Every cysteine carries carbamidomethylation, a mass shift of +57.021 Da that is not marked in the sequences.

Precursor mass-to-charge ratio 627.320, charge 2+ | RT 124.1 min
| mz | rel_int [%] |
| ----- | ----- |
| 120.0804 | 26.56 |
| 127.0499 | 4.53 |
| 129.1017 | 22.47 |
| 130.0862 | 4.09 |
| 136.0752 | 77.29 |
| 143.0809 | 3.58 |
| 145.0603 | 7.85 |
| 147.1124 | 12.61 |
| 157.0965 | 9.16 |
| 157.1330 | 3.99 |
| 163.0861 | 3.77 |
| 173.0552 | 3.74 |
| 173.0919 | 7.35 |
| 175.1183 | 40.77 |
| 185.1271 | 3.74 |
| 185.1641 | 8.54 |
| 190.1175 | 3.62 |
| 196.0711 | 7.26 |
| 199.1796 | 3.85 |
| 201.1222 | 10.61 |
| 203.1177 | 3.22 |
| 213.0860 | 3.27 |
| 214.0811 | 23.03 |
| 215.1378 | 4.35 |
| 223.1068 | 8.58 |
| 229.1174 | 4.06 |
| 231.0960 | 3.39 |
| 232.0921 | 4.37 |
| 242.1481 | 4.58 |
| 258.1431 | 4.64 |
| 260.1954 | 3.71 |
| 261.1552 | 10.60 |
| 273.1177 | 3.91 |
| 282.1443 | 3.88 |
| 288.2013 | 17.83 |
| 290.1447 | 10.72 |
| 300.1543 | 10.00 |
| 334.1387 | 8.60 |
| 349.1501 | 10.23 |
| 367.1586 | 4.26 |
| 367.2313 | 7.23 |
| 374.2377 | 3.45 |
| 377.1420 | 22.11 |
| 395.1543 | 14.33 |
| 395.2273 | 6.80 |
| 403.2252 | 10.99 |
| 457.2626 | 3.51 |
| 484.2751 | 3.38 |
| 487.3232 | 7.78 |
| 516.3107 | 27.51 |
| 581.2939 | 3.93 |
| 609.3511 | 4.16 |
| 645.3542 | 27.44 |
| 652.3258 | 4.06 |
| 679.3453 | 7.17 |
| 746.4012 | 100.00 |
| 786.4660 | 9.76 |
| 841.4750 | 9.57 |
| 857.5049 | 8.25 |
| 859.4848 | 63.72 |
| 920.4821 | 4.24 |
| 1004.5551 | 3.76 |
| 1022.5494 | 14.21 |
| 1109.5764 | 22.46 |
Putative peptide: [Carbamyl]-TSYLTELIDR
How sure: 99%
Molecular formula: C54H88N14O20
Monoisotopic mass: 1252.6299 Da
Neutral mass: 1252.625 Da
Order not shown by the fragments: none
What each peak is: 175.1183 y(1); 290.1447 y(2); 403.2252 y(3); 516.3107 y(4); 645.3542 y(5); 746.4012 y(6); 859.4848 y(7); 1022.5494 y(8); 1109.5764 y(9); 145.0603 b(1); 232.0921 b(2); 395.1543 b(3); 273.1177 y(2)-NH3; 841.4750 y(7)-H2O; 214.0811 b(2)-H2O; 377.1420 b(3)-H2O; 367.1586 a(3); 201.1222 internal ID-CO; 213.0860 internal TE-H2O; 215.1378 internal LT; 229.1174 internal ID; 231.0960 internal TE; 457.2626 internal LTEL; 136.0752 immonium Y

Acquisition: This one is from Homo sapiens. Proteolysis: trypsin. Fragmentation | HCD.